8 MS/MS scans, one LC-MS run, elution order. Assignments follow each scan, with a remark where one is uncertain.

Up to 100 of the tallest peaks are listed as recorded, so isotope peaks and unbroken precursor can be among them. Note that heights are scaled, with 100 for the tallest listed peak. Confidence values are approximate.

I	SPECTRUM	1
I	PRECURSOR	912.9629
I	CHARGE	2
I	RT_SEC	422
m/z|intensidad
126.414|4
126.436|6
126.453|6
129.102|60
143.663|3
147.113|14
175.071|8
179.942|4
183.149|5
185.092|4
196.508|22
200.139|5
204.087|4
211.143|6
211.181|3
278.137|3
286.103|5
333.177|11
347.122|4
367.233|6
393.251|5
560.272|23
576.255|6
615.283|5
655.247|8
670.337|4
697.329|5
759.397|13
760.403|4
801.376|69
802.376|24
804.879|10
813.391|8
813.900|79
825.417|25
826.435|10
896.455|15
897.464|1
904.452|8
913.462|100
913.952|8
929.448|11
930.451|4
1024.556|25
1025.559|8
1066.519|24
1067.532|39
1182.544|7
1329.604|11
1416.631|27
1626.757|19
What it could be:
* AKPLSFDHKPQNEGEK (confidence 90%)
Mass error: -2.9 ppm; Matched intensity: 45%; Order taken from the database: A1-K2, P3-D7, P10-Q11, N12-E13, G14-E15
Annotated peaks:
129.102: y1-H2O
147.113: y1
200.139: b2
333.177: y3
393.251: b4-NH3
560.272: internal-PLSFD
576.255: y5
697.329: internal-PLSFDH
759.397: b7
760.403: b7+i
801.376: y7
802.376: y7+i
804.879: y14-NH3^2
813.391: y14^2
896.455: b8
897.464: b8+i
904.452: precursor-NH3^2
929.448: y8
930.451: y8+i
1024.556: b9
1025.559: b9+i
1066.519: y9

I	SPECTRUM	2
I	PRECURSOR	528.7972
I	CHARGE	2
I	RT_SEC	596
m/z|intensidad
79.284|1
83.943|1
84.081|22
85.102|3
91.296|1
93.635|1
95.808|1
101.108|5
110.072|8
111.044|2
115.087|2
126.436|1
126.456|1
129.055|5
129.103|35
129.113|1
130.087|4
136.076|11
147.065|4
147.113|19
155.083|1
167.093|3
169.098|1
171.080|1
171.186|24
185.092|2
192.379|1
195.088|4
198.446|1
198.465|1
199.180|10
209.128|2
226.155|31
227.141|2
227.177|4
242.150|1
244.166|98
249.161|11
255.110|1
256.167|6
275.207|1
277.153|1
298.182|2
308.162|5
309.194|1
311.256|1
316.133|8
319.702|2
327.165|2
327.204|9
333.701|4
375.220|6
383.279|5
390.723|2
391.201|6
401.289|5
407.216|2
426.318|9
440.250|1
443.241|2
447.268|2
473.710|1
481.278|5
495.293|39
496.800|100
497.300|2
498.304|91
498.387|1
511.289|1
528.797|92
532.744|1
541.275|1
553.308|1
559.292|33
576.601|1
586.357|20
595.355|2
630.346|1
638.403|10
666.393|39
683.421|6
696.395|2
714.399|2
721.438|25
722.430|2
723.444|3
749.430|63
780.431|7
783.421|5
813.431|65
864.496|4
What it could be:
* LLRDPAM[Oxidation]PK (confidence 99%)
Mass error: +0.1 ppm; Matched intensity: 78%; Order taken from the database: none
Annotated peaks:
84.081: Imm-K-NH3
101.108: Imm-K
129.103: y1-H2O
129.113: Imm-R
130.087: y1-NH3
147.113: y1
169.098: internal-PA
199.180: a2
226.155: y2-H2O
227.141: y2-NH3
227.177: b2
244.166: y2
298.182: b5^2
316.133: internal-PAM[Oxidation]
327.204: y3-CH4SO
333.701: b6^2
383.279: b3
391.201: y3
407.216: b7^2
481.278: b4-NH3
495.293: y5-CH4SO
496.800: precursor-CH4SO^2
497.300: precursor-CH4SO^2+i
498.304: b4
528.797: precursor^2
559.292: y5
595.355: b5
638.403: a6
666.393: b6
749.430: b7-CH4SO
813.431: b7

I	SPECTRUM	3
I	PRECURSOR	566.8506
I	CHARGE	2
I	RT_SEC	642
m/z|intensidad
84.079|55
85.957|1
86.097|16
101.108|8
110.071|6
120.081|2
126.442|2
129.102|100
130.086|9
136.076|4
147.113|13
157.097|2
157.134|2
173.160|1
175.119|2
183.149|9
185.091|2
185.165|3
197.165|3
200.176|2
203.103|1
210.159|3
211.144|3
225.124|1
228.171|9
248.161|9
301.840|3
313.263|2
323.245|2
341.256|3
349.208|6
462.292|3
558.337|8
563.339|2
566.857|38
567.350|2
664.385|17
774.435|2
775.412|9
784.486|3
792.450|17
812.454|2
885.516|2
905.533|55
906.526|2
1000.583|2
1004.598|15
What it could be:
* KVIQTTLTTK (confidence 99%)
Mass error: +0.3 ppm; Matched intensity: 69%; Order taken from the database: none
Annotated peaks:
86.097: Imm-L/I
101.108: a1
129.102: y1-H2O
130.086: y1-NH3
147.113: y1
185.091: internal-TT-H2O
200.176: a2
203.103: internal-TT
210.159: b2-H2O
211.144: b2-NH3
228.171: b2
248.161: y2
313.263: a3
323.245: b3-H2O
341.256: b3
349.208: y3
462.292: y4
558.337: precursor-NH3^2
563.339: y5
664.385: y6
774.435: y7-H2O
775.412: y7-NH3
784.486: b7
792.450: y7
905.533: y8
1004.598: y9

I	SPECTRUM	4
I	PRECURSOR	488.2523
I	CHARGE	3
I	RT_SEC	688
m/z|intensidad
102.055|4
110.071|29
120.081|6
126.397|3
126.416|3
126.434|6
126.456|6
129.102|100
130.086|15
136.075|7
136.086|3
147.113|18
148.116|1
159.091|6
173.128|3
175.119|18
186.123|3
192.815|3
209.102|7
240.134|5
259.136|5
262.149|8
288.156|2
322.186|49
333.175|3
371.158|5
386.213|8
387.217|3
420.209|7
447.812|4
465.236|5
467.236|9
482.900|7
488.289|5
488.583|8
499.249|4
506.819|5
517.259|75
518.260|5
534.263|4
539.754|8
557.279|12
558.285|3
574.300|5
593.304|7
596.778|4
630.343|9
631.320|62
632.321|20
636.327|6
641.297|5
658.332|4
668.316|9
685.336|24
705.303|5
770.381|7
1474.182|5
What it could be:
* KM[Oxidation]GWGEKLPSGEK (confidence 99%)
Mass error: +4.4 ppm; Matched intensity: 42%; Order taken from the database: K1-E6, G11-E12
Annotated peaks:
102.055: Imm-E
129.102: y1-H2O
130.086: y1-NH3
147.113: y1
148.116: y1+i
159.091: Imm-W
259.136: y5^2
333.175: y3
371.158: internal-PSGE
420.209: y4
465.236: b8-NH3^2
499.249: y5-H2O
517.259: y5
518.260: y5+i
557.279: b10-NH3^2
630.343: y6
705.303: b6

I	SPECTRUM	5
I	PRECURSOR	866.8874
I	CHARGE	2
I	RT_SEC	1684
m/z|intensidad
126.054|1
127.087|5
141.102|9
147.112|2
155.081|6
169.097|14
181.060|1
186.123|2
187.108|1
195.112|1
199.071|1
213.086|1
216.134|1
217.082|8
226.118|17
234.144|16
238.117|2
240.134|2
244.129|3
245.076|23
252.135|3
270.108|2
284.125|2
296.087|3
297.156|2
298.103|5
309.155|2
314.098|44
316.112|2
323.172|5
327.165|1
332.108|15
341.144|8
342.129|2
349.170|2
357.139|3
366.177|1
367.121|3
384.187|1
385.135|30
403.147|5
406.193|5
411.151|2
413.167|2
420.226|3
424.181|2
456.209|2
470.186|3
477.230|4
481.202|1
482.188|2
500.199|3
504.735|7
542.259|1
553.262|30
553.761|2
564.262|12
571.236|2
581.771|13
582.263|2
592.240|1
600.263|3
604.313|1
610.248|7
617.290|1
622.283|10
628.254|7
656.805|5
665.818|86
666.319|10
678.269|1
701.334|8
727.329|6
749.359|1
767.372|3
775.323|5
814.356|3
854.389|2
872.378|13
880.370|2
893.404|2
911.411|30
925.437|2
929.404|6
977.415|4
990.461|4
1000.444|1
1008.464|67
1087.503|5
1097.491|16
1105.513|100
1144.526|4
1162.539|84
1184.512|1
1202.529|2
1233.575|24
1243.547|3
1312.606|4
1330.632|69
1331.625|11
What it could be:
* DESAPAGPPPSYSAGDSK (confidence 99%)
Mass error: +0.9 ppm; Matched intensity: 86%; Order taken from the database: D1-E2
Annotated peaks:
127.087: internal-GP-CO
141.102: internal-AP-CO
147.112: y1
155.081: internal-GP
169.097: internal-AP
195.112: internal-PP
216.134: y2-H2O
217.082: a2
226.118: internal-PAG
234.144: y2
240.134: internal-APA
245.076: b2
252.135: internal-GPP
297.156: internal-APAG
314.098: b3-H2O
323.172: internal-PAGP
327.165: internal-SAPA
332.108: b3
349.170: y3
385.135: b4-H2O
403.147: b4
406.193: y4
420.226: internal-PAGPP
456.209: y9^2
477.230: y5
482.188: b5-H2O
500.199: b5
504.735: y10^2
542.259: internal-PPPSY
553.262: y11^2
553.761: y11^2+i
564.262: y6
571.236: b6
581.771: y12^2
600.263: a7
610.248: b7-H2O
617.290: y13^2
628.254: b7
656.805: y14-H2O^2
665.818: y14^2
666.319: y14^2+i
701.334: y15^2
727.329: y7
814.356: y8
893.404: y9-H2O
911.411: y9
990.461: y10-H2O
1008.464: y10
1087.503: y11-H2O
1105.513: y11
1144.526: y12-H2O
1162.539: y12
1233.575: y13
1312.606: y14-H2O
1330.632: y14
1331.625: y14+i

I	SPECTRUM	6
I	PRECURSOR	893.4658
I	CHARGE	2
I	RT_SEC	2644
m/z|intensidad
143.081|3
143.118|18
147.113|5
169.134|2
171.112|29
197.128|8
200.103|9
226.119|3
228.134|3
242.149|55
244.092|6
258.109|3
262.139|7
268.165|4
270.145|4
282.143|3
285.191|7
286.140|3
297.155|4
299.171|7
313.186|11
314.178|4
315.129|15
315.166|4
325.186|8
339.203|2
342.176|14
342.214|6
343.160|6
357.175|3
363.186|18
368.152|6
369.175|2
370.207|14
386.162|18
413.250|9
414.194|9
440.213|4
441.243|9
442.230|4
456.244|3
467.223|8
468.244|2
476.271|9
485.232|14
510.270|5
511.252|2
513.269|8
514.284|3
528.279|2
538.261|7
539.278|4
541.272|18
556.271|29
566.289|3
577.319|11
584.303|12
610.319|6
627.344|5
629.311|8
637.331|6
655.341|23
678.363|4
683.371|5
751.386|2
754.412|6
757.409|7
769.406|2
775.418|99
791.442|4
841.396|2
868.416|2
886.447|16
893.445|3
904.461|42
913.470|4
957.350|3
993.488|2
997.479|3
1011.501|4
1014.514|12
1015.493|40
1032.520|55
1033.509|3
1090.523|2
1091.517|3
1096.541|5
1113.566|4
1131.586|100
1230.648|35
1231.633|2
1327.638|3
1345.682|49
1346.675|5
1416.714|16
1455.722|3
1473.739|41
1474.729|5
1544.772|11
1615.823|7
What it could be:
* AVAAGADVVQEPTTLTDK (confidence 99%)
Mass error: +0.8 ppm; Matched intensity: 80%; Order taken from the database: A1-V2
Annotated peaks:
143.081: internal-AA
143.118: a2
147.113: y1
171.112: b2
200.103: internal-AAG
228.134: internal-VQ
242.149: b3
244.092: internal-GAD
258.109: internal-QE
262.139: y2
285.191: a4
286.140: internal-ADV
299.171: internal-VAAG
313.186: b4
315.129: internal-AGAD
342.214: a5
343.160: internal-GADV
357.175: internal-VQE
363.186: y3
370.207: b5
413.250: a6
441.243: b6
442.230: internal-DVVQ
456.244: internal-VVQE
476.271: y4
514.284: internal-PTTLT
528.279: a7
538.261: b7-H2O
556.271: b7
566.289: y10^2
577.319: y5
627.344: a8
629.311: internal-PTTLTD
637.331: b8-H2O
655.341: b8
678.363: y6
754.412: b9
757.409: y7-H2O
775.418: y7
886.447: y8-H2O
904.461: y8
993.488: b11-H2O
1011.501: b11
1014.514: y9-H2O
1015.493: y9-NH3
1032.520: y9
1113.566: y10-H2O
1131.586: y10
1230.648: y11
1345.682: y12
1346.675: y12+i
1416.714: y13
1455.722: y14-H2O
1473.739: y14
1544.772: y15
1615.823: y16

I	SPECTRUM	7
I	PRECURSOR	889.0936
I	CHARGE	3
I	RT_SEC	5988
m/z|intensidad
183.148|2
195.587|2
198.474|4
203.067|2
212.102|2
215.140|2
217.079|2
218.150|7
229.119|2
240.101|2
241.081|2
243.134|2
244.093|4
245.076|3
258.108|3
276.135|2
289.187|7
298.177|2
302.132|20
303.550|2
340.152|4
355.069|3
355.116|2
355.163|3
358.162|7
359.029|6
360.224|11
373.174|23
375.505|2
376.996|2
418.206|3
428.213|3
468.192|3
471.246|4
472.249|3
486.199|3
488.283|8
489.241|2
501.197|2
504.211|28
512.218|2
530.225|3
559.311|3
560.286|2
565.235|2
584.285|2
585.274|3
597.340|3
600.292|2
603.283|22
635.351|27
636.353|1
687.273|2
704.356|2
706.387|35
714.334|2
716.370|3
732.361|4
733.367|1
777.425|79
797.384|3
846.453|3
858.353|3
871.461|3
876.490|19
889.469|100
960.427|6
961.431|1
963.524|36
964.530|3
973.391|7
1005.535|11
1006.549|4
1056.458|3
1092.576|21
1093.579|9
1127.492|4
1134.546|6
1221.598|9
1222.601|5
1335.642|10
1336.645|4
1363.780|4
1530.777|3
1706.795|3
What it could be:
* SDVAMVLDELEQNEESVAAFQAAAK (confidence 99%)
Mass error: +0.0 ppm; Matched intensity: 66%; Order taken from the database: S1-D2, D8-E9, L10-E11, A24-K25
Annotated peaks:
203.067: b2
215.140: internal-EL-CO
218.150: y2
229.119: internal-LD
243.134: internal-EL
244.093: internal-NE
245.076: internal-DE
258.108: internal-EQ
276.135: internal-FQ
289.187: y3
302.132: b3
340.152: internal-LDE-H2O
355.163: b4-H2O
358.162: internal-LDE
360.224: y4
373.174: b4
418.206: internal-AAFQ
471.246: internal-LDEL
472.249: internal-LDEL+i
486.199: b5-H2O
488.283: y5
501.197: internal-EQNE
504.211: b5
585.274: b6-H2O
603.283: b6
635.351: y6
636.353: y6+i
706.387: y7
716.370: b7
732.361: y14^2
777.425: y8
876.490: y9
960.427: b9
961.431: b9+i
963.524: y10
964.530: y10+i
1092.576: y11
1093.579: y11+i
1221.598: y12
1222.601: y12+i
1335.642: y13
1336.645: y13+i

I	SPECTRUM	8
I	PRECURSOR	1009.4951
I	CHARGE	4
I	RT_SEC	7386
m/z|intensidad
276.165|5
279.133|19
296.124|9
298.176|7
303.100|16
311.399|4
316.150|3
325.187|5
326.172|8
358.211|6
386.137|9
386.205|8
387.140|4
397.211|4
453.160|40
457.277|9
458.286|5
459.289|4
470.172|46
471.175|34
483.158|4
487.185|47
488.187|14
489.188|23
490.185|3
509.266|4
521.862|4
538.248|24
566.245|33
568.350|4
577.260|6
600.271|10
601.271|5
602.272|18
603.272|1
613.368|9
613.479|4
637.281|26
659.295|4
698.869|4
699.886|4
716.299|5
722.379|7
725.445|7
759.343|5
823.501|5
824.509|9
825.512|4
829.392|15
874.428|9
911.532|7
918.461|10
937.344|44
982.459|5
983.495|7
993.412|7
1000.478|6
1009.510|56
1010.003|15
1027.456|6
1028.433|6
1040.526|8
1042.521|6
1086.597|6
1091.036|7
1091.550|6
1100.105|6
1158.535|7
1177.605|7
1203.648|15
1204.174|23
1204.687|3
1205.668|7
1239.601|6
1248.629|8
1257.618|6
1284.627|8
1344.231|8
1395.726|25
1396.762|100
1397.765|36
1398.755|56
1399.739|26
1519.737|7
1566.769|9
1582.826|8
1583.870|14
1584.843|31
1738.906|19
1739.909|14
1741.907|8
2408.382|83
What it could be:
* [Gln->pyro-Glu]-QEPDLAENFQNTVAAAATTVQNTASETYEQLKEQLAK (confidence 60%)
Annotated peaks:
453.160: b4
538.248: a5
566.245: b5
637.281: b6
918.461: y16-NH3^2
1027.456: b9
1040.526: y18^2
1086.597: y9
1091.036: y19^2
1239.601: y23-NH3^2
1566.769: y13
1738.906: y15
1739.909: y15+i

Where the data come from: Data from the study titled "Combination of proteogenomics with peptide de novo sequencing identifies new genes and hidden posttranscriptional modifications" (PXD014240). Derived from Sordaria macrospora. Proteogenomics study refining the genome annotation of the model fungus Sordaria macrospora by combining database searches, six-frame translation and de novo peptide sequencing. Wild-type mycelium was grown in different media (BMM, CM, SWG) and for different times (2 to 7 days) to cover developmental and physiological states, including detection of A-to-I RNA editing events. Recorded for this sample: strain: R19027 (wild type); genotype: wild type; genome: PRJNA391581; material: mycelium; time: 7 days; medium: BMM liquid medium; method: trypsin digestion, pH 8. For digestion, trypsin was used.